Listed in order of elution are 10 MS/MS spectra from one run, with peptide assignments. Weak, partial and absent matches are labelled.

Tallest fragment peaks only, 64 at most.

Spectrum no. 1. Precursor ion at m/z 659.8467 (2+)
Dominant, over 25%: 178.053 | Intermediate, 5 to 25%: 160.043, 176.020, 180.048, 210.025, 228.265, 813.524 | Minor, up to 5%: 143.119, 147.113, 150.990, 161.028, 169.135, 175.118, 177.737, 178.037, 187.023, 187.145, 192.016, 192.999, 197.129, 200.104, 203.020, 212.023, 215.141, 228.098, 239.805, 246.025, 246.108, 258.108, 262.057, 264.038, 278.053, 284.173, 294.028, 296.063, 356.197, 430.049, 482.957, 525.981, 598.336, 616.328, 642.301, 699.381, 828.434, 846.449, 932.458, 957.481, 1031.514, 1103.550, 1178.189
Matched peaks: 147.11 (y1 +K) | 284.17 (y2 +H) | 598.34 (y5 +SNL) | 699.38 (y6 +T) | 846.45 (y7 +F) | 1103.55 (y9 +EQ) | 215.14 (b2 +LT) | 828.43 (y7-18) | 957.48 (y8-17) | 197.13 (b2-18) | 187.15 (a2)
Call: LTEQFTSNLHK picked at isotope +1 90%

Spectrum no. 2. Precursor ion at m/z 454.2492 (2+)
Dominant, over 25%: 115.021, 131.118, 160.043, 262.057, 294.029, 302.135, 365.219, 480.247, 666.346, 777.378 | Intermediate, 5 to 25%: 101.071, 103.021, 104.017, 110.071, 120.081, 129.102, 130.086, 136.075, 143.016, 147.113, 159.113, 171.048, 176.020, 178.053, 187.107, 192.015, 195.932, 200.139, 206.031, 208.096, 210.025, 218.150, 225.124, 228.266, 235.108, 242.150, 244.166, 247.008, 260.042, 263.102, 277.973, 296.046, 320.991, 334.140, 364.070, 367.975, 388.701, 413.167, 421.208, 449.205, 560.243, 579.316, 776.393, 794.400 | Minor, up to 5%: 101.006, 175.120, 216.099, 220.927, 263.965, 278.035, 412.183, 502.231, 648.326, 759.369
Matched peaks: 147.11 (y1 +K) | 218.15 (y2 +A) | 365.22 (y3 +F) | 480.25 (y4 +D) | 579.32 (y5 +V) | 666.35 (y6 +S) | 794.40 (y7 +Q) | 242.15 (b2 +IQ) | 129.10 (y1-18) | 130.09 (y1-17) | 200.14 (y2-18) | 776.39 (y7-18) | 777.38 (y7-17) | 388.70 (y7-18^2) | 225.12 (b2-17) | 302.14 (SVD internal) | 334.14 (DFA internal) | 449.21 (SVDF internal) | 101.07 (imm. Q) | 120.08 (imm. F)
Call: IQSVDFAK 99%

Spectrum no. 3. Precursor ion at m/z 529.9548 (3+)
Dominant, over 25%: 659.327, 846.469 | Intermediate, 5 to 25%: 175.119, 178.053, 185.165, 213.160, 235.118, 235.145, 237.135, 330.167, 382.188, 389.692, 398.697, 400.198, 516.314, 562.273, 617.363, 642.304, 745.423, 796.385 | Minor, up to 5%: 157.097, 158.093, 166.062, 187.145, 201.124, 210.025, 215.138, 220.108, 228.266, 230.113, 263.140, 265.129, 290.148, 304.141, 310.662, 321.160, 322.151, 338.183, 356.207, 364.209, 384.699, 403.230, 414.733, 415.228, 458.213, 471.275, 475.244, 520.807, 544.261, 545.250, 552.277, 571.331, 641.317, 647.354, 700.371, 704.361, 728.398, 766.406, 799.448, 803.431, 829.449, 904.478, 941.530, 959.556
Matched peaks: 175.12 (y1 +R) | 571.33 (y4 +PNK[+57.0215]) | 700.37 (y5 +E) | 799.45 (y6 +V) | 941.53 (y8 +AA) | 158.09 (y1-17)
Call: VSFIAEAAVEPNK[+57.0215]R 35% / another sequence or form 65%

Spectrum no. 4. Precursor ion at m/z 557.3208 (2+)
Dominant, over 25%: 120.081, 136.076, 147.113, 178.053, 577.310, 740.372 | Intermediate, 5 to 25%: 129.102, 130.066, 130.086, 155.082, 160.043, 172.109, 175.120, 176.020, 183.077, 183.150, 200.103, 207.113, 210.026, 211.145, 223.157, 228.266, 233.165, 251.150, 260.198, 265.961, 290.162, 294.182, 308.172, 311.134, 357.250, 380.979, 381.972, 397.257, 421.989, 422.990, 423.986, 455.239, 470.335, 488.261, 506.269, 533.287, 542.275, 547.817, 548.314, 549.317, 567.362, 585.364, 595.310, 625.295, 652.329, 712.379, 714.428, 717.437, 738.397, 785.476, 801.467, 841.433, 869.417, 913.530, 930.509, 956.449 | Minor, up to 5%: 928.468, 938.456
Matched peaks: 147.11 (y1 +K) | 260.20 (y2 +I) | 357.25 (y3 +P) | 470.34 (y4 +L) | 585.36 (y5 +D) | 785.48 (y7 +SL) | 913.53 (y8 +Q) | 200.10 (b2 +QA) | 129.10 (y1-18) | 130.09 (y1-17) | 183.08 (b2-17) | 311.13 (b3-17) | 625.30 (b6-18) | 172.11 (a2) | 547.82 (precursor-18^2) | 548.31 (precursor-18^2 iso1)
Call: QAQSLDLPIK picked at isotope +1 99%

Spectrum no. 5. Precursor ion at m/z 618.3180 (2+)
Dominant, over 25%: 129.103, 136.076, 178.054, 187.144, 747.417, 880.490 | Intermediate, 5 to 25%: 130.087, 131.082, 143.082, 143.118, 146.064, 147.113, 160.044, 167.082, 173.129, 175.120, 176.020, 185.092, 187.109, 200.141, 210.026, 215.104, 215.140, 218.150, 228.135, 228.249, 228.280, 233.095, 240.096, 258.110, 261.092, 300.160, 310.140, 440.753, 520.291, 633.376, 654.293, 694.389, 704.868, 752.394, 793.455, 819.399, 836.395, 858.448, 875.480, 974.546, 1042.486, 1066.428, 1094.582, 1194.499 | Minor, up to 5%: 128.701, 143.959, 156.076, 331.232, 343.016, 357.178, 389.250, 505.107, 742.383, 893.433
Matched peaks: 175.12 (y1 +R) | 389.25 (y3 +TL) | 520.29 (y4 +M) | 633.38 (y5 +L) | 747.42 (y6 +N) | 875.48 (y7 +Q) | 974.55 (y8 +V) | 261.09 (b2 +EM) | 858.45 (y7-17) | 233.10 (a2)
Call: EMVQNLMTLR picked at isotope +1 99%

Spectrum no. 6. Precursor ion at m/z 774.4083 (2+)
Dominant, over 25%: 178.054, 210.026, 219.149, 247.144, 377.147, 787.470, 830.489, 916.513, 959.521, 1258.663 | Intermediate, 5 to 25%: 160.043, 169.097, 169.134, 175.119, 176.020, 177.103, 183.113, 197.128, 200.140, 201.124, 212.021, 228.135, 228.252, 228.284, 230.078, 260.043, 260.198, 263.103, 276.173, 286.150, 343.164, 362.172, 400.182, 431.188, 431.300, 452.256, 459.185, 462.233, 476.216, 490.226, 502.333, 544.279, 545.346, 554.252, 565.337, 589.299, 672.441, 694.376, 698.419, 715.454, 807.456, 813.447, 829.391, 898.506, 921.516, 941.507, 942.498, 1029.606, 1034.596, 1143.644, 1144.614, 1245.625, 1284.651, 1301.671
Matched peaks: 260.20 (y2 +IK) | 431.30 (y3 +K[+43.0058]) | 545.35 (y4 +N) | 715.45 (y6 +GI) | 830.49 (y7 +D) | 959.52 (y8 +E) | 1301.67 (y11 +DNL) | 247.14 (b2 +VF) | 362.17 (b3 +D) | 476.22 (b4 +N) | 589.30 (b5 +L) | 698.42 (y6-17) | 813.45 (y7-17) | 941.51 (y8-18) | 942.50 (y8-17) | 1284.65 (y11-17) | 459.19 (b4-17) | 219.15 (a2) | 343.16 (DNL internal) | 377.15 (FDN internal) | 400.18 (DGIN internal)
Call: VFDNLEDGINK[+43.0058]IK 85% / another sequence or form 15%

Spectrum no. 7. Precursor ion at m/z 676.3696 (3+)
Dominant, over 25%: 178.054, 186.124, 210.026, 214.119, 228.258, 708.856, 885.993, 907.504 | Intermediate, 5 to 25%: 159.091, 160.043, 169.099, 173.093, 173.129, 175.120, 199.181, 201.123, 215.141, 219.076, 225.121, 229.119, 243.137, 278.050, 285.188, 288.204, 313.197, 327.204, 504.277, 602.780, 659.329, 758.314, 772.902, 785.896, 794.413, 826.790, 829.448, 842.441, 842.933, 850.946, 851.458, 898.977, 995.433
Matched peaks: 175.12 (y1 +R) | 288.20 (y2 +I) | 504.28 (y4 +SE) | 602.78 (y10^2) | 659.33 (y11^2 +L) | 708.86 (y12^2 +V) | 794.41 (y13^2 +K[+43.0058]) | 850.95 (y14^2 +L) | 907.50 (y15^2 +L) | 214.12 (b2 +NV) | 327.20 (b3 +L) | 785.90 (y13-17^2) | 842.44 (y14-17^2) | 898.98 (y15-17^2) | 186.12 (a2) | 215.14 (EI-28 internal) | 243.14 (EI internal)
Call: NVLLK[+43.0058]VLGNREEDSEIR 90%

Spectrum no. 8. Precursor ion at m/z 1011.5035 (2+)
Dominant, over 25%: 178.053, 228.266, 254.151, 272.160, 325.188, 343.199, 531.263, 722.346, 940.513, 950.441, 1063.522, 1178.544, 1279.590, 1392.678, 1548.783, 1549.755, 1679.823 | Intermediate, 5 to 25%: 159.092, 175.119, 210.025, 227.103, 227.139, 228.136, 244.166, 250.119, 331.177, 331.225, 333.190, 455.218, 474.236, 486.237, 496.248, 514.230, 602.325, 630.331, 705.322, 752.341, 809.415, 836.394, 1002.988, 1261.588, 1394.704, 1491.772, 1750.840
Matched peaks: 175.12 (y1 +R) | 333.19 (y3 +SA) | 496.25 (y4 +Y) | 722.35 (y6 +PE) | 836.39 (y7 +N) | 950.44 (y8 +N) | 1063.52 (y9 +I) | 1178.54 (y10 +D) | 1279.59 (y11 +T) | 1392.68 (y12 +L) | 1491.77 (y13 +V) | 1548.78 (y14 +G) | 1679.82 (y15 +M) | 1750.84 (y16 +A) | 272.16 (b2 +[+57.0215]-LT) | 343.20 (b3 +A) | 474.24 (b4 +M) | 531.26 (b5 +G) | 630.33 (b6 +V) | 705.32 (y6-17) | 1261.59 (y11-18) | 254.15 (b2-18) | 325.19 (b3-18) | 244.17 (a2) | 1002.99 (precursor-17^2) | 227.10 (PE internal) | 228.14 (IN internal)
Call: [+57.0215]-LTAMGVLTDINNPEYSAR 70% / another sequence or form 30%

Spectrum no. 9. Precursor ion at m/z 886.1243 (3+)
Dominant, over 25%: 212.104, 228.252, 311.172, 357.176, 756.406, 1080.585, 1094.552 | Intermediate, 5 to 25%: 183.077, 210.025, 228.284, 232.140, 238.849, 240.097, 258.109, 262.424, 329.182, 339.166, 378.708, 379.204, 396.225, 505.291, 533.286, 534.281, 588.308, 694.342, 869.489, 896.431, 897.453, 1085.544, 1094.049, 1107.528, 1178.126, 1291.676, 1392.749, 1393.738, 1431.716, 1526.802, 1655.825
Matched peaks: 232.14 (y2 +GR) | 588.31 (y5 +LNE) | 756.41 (y7 +PA) | 378.71 (y7^2) | 869.49 (y8 +I) | 1080.59 (y10 +PN) | 1291.68 (y12 +PN) | 1392.75 (y13 +T) | 896.43 (y16^2 +HFD) | 1094.05 (y20^2) | 258.11 (b3 +EAG) | 357.18 (b4 +V) | 1085.54 (y20-17^2) | 183.08 (b2-18) | 240.10 (b3-18) | 339.17 (b4-18) | 1655.83 (b16-18) | 329.18 (a4) | 212.10 (PN internal) | 396.23 (IPAN internal) | 533.29 (PANLH internal) | 1094.55 (y20^2 iso1)
Call: EAGVIPANLHFDTPNPNIPALNEGR 90%

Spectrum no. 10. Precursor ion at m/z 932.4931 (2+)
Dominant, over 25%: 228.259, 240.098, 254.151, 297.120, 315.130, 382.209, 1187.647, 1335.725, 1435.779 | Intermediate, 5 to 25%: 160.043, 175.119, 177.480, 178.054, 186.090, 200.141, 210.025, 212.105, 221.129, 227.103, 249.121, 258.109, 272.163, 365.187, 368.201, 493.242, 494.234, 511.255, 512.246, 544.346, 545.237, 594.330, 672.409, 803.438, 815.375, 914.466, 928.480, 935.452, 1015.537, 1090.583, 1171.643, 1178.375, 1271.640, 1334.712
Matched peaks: 544.35 (y5) | 672.41 (y6 +Q) | 803.44 (y7 +M) | 1090.58 (y10 +SSL) | 1187.65 (y11 +P) | 594.33 (y11^2) | 1334.71 (y12 +F) | 1435.78 (y13 +T) | 258.11 (b2 +EQ) | 315.13 (b3 +G) | 240.10 (b2-18) | 297.12 (b3-18) | 511.26 (b5-18) | 221.13 (TF-28 internal) | 249.12 (TF internal) | 254.15 (GIT-18 internal) | 272.16 (GIT internal) | 1335.73 (y12 iso1)
Call: EQGITFPSSLMQGNLLK picked at isotope +1 99%

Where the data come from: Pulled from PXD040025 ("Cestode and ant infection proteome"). Source organism: Temnothorax nylanderi. Protease: trypsin. Run on Q Exactive HF, fragmented with HCD.